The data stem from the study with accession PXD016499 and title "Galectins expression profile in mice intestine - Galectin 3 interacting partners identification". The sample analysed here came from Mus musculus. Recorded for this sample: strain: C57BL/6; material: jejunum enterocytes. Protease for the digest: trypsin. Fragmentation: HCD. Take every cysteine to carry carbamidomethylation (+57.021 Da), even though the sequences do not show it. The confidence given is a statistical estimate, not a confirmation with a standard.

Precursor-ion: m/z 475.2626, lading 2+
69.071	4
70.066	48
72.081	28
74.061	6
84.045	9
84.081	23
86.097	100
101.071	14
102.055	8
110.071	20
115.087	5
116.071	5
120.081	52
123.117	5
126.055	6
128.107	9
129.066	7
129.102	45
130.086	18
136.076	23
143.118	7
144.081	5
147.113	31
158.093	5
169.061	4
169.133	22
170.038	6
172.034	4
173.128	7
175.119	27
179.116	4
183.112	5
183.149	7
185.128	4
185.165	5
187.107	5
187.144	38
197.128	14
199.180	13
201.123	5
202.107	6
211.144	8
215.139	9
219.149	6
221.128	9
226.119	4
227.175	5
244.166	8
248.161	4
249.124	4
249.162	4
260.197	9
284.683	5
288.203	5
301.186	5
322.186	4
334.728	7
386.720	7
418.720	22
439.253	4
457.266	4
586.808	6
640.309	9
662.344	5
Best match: IPVFQAM[Oxidation]K
Confidence: very high
Other contenders: none in contention
Elemental formula: C44H72N10O11S
Backbone bonds with an ion: 4 of 7
From protein: Epiplakin (Eppk1, Q8R0W0)
Species: Mus musculus
Residues whose order the peaks leave open: F4-M7
Identified fragments: 70.066 -> Imm-P, 72.081 -> Imm-V, 84.045 -> Imm-Q-NH3, 84.081 -> Imm-K-NH3, 86.097 -> Imm-L/I, 101.071 -> Imm-Q, 120.081 -> Imm-F, 129.102 -> y1-H2O, 130.086 -> y1-NH3, 147.113 -> y1, 183.149 -> a2, 211.144 -> b2, 301.186 -> y3-CH4SO, 386.720 -> y7-CH4SO++, 418.720 -> y7++, 640.309 -> y5